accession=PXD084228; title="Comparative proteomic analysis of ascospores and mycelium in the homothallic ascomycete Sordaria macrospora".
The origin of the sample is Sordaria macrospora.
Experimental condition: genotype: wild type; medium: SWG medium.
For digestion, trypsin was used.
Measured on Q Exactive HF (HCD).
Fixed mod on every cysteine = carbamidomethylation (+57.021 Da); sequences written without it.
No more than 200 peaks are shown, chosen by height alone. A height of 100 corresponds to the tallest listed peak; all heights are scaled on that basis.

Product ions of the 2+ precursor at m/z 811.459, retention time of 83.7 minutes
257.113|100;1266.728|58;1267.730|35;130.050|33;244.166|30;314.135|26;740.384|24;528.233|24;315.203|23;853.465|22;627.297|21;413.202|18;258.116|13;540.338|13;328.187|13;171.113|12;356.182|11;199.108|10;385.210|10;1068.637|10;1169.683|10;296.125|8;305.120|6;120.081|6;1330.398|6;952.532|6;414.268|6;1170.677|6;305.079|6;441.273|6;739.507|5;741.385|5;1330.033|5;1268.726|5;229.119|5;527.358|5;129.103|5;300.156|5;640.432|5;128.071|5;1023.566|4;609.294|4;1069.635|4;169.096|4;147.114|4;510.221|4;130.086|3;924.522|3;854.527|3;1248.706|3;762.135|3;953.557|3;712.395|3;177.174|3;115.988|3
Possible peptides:
1. (fo)-VEVPTDVDVILVAPK - 0.85
2. anything else - 0.15
Chemical formula: C74H124N16O24
Calculated monoisotopic mass: 1620.8974 Da
Protein match: Ketol-acid reductoisomerase, mitochondrial (SMACR_03111, A0A8S8ZUD5)
Position in protein: 188-202
Species: Sordaria macrospora
Observed mass: 1620.903 Da
Fragment ions: b2 (257.113), y12 (1266.728), y12 isotope (1267.730), y2 (244.166), internal PTD (314.135), internal PTDVD (528.233), y3 (315.203), internal PTDVDV (627.297), internal VPTD (413.202), b2 isotope (258.116), a3 (328.187), internal VA (171.113), b3 (356.182), internal PT (199.108), y10 (1068.637), y11 (1169.683), internal PTD-H2O (296.125), y4 (414.268), y11 isotope (1170.677), internal DVIL (441.273), y7 (739.507), y12 2nd isotope (1268.726), a2 (229.119), y5 (527.358), y1-H2O (129.103), y6 (640.432), b1 (128.071), y10 isotope (1069.635), internal AP (169.096), y1 (147.114), y1-NH3 (130.086), y8 (854.527), y12-H2O (1248.706)